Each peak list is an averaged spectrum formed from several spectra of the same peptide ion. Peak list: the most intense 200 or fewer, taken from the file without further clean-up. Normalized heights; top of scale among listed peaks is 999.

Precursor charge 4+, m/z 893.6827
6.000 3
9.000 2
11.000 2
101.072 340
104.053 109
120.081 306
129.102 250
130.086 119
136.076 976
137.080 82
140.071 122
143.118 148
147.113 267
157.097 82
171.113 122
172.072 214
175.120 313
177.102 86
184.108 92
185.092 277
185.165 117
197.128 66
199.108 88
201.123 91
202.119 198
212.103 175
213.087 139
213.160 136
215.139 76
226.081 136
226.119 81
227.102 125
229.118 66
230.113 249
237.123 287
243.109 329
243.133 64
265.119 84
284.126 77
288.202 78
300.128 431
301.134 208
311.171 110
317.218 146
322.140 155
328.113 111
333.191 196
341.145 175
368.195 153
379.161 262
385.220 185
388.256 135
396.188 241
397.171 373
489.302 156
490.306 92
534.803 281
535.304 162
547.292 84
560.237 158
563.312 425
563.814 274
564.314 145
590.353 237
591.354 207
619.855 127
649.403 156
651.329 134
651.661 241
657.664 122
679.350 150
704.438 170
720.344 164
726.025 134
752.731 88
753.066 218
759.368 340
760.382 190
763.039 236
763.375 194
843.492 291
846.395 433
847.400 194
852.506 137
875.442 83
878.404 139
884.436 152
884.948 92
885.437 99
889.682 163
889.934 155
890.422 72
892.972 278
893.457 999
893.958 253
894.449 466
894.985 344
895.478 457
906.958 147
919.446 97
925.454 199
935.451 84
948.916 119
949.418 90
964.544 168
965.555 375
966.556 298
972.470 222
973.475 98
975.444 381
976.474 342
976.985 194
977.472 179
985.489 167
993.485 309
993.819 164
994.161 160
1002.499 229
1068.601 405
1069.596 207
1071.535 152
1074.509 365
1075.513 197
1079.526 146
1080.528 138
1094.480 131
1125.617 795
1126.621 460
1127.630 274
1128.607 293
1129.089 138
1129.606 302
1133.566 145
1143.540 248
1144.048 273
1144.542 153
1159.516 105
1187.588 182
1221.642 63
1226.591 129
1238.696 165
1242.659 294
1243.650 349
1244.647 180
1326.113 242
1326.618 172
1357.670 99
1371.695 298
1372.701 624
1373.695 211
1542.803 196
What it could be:
- QTTTYGFSEDADVRVEDYQQIGPQGHFTLLR, probability 90%
Elemental formula: C157H235N43O53 | Theoretical neutral mass: 3570.7015 Da | Bonds covered: 10 of 30 | Source protein: UDP-N-acetylmuramate--L-alanine ligase (murC, P17952) | Protein positions: 246-276 | Species: Escherichia coli | Order not shown by the fragments: Q1-T2, T3-D10, A11-D12, V13-Q20, P23-Q24, G25-H26, F27-L29
Peak identities:
175.120: y1
288.202: y2
649.403: y5
843.492: y7
1068.601: y9
534.803: y9^2
1125.617: y10
563.312: y10^2
1238.696: y11
619.855: y11^2
1128.607: y19^2
752.731: y19^3
1221.642: y21^2
230.113: b2
385.220: y6-NH3^2
212.103: b2-H2O
213.087: b2-NH3
948.916: b17-H2O^2
1094.480: b19-H2O^2
101.072: a1
202.119: a2
322.140: TYG internal
120.081: imm(F)
136.076: imm(Y)
137.080: imm(Y) M+1
535.304: y9^2 M+1
563.814: y10^2 M+1
564.314: y10^2 M+2
753.066: y19^3 M+1
949.418: b17-H2O^2 M+1
1069.596: y9 M+1
1126.621: y10 M+1
1127.630: y10 M+2
1129.089: y19^2 M+1
1129.606: y19^2 M+2

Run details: The sample analysed here came from Escherichia coli. Fragmentation | HCD.